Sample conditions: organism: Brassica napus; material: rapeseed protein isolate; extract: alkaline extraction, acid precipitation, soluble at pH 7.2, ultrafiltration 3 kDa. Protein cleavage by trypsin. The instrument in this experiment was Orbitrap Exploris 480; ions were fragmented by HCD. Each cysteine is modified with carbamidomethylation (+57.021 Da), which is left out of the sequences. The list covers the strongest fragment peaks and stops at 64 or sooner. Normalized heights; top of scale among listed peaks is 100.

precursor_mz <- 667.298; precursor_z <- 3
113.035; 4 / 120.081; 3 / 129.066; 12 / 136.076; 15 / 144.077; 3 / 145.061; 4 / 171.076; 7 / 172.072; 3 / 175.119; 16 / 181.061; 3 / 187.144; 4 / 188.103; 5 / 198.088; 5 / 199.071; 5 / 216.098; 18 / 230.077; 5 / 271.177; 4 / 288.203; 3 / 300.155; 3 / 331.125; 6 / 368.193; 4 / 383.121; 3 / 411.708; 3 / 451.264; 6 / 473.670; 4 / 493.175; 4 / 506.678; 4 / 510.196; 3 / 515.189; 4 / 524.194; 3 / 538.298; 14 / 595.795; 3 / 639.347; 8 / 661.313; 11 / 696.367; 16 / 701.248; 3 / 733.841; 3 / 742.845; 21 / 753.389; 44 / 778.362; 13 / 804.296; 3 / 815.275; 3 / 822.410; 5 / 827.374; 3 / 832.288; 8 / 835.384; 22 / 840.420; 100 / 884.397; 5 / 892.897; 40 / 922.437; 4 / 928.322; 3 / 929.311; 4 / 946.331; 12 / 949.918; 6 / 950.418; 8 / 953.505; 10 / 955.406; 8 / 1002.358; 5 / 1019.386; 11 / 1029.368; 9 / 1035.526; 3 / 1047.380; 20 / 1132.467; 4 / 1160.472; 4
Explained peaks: none
ID: none found